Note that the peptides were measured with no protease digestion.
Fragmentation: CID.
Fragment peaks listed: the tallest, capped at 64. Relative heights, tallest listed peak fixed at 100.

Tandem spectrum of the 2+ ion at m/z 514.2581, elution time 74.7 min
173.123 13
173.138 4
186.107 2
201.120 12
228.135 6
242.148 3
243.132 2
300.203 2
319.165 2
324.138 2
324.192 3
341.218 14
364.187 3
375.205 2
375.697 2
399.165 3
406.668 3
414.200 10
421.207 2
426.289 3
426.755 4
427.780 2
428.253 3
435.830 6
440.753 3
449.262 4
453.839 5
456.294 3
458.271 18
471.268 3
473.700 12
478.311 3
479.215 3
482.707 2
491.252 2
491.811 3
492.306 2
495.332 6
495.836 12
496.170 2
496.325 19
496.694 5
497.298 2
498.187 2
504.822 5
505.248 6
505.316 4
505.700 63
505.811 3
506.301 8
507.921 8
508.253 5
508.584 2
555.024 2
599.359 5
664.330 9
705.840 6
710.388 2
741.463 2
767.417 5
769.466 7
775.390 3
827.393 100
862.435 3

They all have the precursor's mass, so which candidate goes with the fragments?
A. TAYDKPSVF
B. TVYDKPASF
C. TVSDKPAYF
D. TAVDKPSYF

TVYDKPASF (B). Matched ions (b and y): 1 for A, 9 for B, 4 for C and 1 for D.

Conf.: firm, 99%
Fragment matches:
- y4, 421.207
- y6, 664.330
- y7, 827.393
- y7 2+, 414.200
- b2, 201.120
- b3, 364.187
- b4, 479.215
- b7, 775.390
- b8, 862.435
- precursor-H2O 2+, 505.248